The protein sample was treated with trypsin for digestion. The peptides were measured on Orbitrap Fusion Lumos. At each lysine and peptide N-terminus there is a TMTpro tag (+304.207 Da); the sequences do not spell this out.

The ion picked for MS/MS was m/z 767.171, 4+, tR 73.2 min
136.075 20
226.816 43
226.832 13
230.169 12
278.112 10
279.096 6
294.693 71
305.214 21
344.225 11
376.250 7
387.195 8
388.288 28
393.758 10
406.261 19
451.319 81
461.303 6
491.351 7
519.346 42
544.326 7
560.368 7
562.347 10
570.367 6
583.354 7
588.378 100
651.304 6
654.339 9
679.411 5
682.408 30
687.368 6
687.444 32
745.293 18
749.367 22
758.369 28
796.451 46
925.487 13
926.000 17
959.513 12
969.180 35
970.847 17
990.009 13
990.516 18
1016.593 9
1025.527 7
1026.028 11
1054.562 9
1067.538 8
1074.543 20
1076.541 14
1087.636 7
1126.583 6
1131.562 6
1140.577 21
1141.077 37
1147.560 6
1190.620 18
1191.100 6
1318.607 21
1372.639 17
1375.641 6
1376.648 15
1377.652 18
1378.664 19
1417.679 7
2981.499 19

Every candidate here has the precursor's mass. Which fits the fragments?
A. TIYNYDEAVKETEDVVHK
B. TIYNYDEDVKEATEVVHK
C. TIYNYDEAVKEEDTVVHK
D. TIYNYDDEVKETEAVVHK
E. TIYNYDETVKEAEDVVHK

The peptide is TIYNYDEDVKEATEVVHK (B). b and y ions matched in the spectrum: 13 for A, 22 for B, 13 for C, 20 for D and 13 for E.

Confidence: high
Identified fragments: y1 +K (451.319) | y2 +H (588.378) | y2^2 (294.693) | y3 +V (687.444) | y3^2 (344.225) | y4^2 +V (393.758) | y6 +TE (1016.593) | y7 +A (1087.636) | y7^2 (544.326) | y10^3 +VKE (583.354) | b1 +T (406.261) | b2 +I (519.346) | b3 +Y (682.408) | b4 +N (796.451) | b5 +Y (959.513) | b6 +D (1074.543) | b8 +ED (1318.607) | b9 +V (1417.679) | b10^2 +K (925.487) | b11^2 +E (990.009) | b12^2 +A (1025.527) | b14^2 +TE (1140.577) | y2-H2O (570.367) | b13-NH3^2 (1067.538) | b14-H2O^2 (1131.562) | a2 (491.351) | internal-YN (278.112) | internal-YD (279.096) | internal-KE (562.347) | imm(Y) (136.075) | intact tag (305.214) | b11^2 13C (990.516) | b12^2 13C (1026.028) | b14^2 13C (1141.077)